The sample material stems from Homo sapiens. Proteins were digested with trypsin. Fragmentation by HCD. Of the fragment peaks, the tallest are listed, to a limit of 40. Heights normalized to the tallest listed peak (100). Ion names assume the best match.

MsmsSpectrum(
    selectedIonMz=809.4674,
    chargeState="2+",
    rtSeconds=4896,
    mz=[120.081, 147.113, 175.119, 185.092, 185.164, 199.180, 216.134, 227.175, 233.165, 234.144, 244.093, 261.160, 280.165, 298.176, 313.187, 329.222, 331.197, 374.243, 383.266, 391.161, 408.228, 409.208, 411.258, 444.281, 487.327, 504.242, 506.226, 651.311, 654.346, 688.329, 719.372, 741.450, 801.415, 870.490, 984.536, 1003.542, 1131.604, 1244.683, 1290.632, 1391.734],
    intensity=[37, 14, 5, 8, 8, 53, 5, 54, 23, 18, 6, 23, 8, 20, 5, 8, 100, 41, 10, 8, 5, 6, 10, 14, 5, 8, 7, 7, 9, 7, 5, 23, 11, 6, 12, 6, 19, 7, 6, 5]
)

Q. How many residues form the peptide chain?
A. The peptide is 14 residues long.

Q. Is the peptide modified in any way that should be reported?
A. No, none.

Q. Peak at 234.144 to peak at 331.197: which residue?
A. For a gap of 97.053, the match is proline (P), with residue mass 97.053.

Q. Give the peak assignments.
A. 147.113 is y1 +K, 234.144 is y2 +S, 331.197 is y3 +P, 444.281 is y4 +I, 741.450 is y7 +PSL, 870.490 is y8 +E, 984.536 is y9 +N, 1131.604 is y10 +F, 1244.683 is y11 +L, 227.175 is b2 +LI, 374.243 is b3 +F, 487.327 is b4 +L, 216.134 is y2-18, 313.187 is y3-18, 199.180 is a2, 185.092 is internal PS, 233.165 is internal IF-28, 244.093 is internal NE, 261.160 is internal IF, 280.165 is internal PSL-18, 298.176 is internal PSL, 391.161 is internal FNE, 408.228 is internal FLF, 411.258 is internal PSLI, 504.242 is internal LFNE, 120.081 is imm. F

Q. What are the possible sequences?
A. LIFLFNEPSLIPSK (confidence 99%)

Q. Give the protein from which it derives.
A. WD repeat- and FYVE domain-containing protein 4 (WDFY4, Q6ZS81), residues 1513 to 1526.

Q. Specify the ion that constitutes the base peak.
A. m/z 331.197 is labelled y3, which refers to the last 3 residues (PSK), charge 1+.

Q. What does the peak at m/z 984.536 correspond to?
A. The m/z 984.536 peak is y9, meaning the last 9 residues (NEPSLIPSK), charge 1+.